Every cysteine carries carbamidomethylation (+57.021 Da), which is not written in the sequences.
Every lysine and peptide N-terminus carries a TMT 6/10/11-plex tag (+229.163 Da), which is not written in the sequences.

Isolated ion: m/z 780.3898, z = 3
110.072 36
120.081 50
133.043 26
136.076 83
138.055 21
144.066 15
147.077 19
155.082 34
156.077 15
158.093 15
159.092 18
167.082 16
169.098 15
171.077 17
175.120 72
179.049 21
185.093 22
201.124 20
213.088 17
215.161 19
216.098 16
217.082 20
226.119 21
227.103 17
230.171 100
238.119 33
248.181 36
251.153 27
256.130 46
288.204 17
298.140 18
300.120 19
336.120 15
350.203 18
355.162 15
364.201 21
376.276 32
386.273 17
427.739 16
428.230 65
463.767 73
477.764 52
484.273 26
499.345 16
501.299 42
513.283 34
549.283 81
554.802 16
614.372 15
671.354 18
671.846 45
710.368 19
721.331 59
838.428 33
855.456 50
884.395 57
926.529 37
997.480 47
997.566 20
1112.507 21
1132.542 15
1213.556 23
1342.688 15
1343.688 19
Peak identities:
175.120,y1+
288.204,y2+
549.283,y4+
721.331,y6+
884.395,y7+
997.480,y8+
1112.507,y9+
1213.556,y10+
386.273,b1+
501.299,b2+
251.153,b2++
364.201,b4++
855.456,b6+
428.230,b6++
477.764,b7++
513.283,b8++
1342.688,b11+
671.846,b11++
838.428,b14++
158.093,y1-NH3+
484.273,b2-NH3+
710.368,b4-NH3+
554.802,b9-H2O++
185.093,int. N[Deamidated]P-CO
213.088,int. N[Deamidated]P
217.082,int. TD
227.103,int. PE
298.140,int. PEA
336.120,int. YGN[Deamidated]
355.162,int. PEAG
133.043,immonium C(cam)
136.076,immonium Y
230.171,cleaved tag
1343.688,b11+ isotope
Top hit: RN[Deamidated]PEAGVATTDLYGN[Deamidated]CTLR [99%]
Elemental formula: C95[13C]4H160N27[15N]O35S; Calculated monoisotopic mass: 2338.1426 Da; Source protein: Neuroendocrine convertase 2 (Pcsk2, P21661); Species: Mus musculus; Order taken from the database: P3-E4, A5-G6, C16-T17

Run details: The sample was sourced from Mus musculus. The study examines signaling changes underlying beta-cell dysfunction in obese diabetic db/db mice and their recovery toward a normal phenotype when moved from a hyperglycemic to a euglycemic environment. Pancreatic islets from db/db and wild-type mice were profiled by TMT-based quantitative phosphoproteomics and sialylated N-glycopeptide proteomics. The sample: strain: C57BL/6J; material: pancreatic islets.